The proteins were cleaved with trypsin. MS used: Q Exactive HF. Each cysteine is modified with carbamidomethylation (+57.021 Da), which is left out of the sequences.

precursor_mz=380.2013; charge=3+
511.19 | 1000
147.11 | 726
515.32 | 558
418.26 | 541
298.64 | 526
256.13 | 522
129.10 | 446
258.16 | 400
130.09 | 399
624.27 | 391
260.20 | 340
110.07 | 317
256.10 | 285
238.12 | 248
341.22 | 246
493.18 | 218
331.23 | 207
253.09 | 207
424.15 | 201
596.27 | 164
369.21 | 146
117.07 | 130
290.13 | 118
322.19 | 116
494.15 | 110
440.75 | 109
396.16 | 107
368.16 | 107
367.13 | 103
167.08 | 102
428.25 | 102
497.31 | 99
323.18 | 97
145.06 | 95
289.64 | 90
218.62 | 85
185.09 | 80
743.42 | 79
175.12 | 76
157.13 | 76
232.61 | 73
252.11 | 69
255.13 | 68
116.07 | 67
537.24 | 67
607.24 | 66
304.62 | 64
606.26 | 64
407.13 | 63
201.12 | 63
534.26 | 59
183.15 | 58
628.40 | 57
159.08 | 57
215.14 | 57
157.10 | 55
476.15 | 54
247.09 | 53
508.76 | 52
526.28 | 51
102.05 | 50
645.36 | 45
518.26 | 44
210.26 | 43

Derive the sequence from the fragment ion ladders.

The precursor m/z of 380.2013 at charge 3+ translates to a neutral mass of 1137.582 Da.

For the y series, read from the C-terminus and start from water plus a proton (19.018):
y1 147.11: +128.09 = K
y2 260.20: +113.09 = L/I
y3 331.23: +71.03 = A
y4 418.26: +87.03 = S
y5 515.32: +97.06 = P
y6 628.40: +113.08 = L/I
y7 743.42: +115.02 = D
Last y ion to MH+: 395.17 = a gap, not read here

Reading the b ions from the N-terminus, with a proton (1.007) as the start:
b2 145.06: +144.05 = tentatively G + S, order unknown
b4 396.16: +251.10 = tentatively H + N, order unknown
b5 511.19: +115.03 = D
b6 624.27: +113.08 = L/I

From these steps alone: [144.05 Da][251.10 Da]DLPSALK. L is written for L/I.

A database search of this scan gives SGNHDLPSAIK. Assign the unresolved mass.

SG weighs 144.053, for the gap of 144.05.
NH weighs 251.102, for the gap of 251.10.
Whole peptide: calculated 1137.578 Da, measured 1137.582.

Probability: 0.99
Peak annotations: 110.07 -> imm(H); 117.07 -> a2; 129.10 -> y1-H2O; 130.09 -> y1-NH3; 145.06 -> b2; 147.11 -> y1; 157.10 -> internal-PS-CO; 159.08 -> internal-SA; 167.08 -> internal-PS-H2O; 185.09 -> internal-PS; 201.12 -> y4-NH3^2; 238.12 -> internal-PSA-H2O; 247.09 -> b5-H2O^2; 252.11 -> internal-NH; 253.09 -> internal-HD; 256.10 -> b5^2; 256.13 -> internal-PSA; 258.16 -> y5^2; 260.20 -> y2; 331.23 -> y3; 367.13 -> internal-NHD; 368.16 -> a4; 369.21 -> internal-LPSA; 396.16 -> b4; 418.26 -> y4; 424.15 -> internal-GNHD; 440.75 -> y8^2; 493.18 -> b5-H2O; 494.15 -> b5-NH3; 497.31 -> y5-H2O; 511.19 -> b5; 515.32 -> y5; 526.28 -> y10^2; 596.27 -> a6; 606.26 -> b6-H2O; 607.24 -> b6-NH3; 624.27 -> b6; 628.40 -> y6; 743.42 -> y7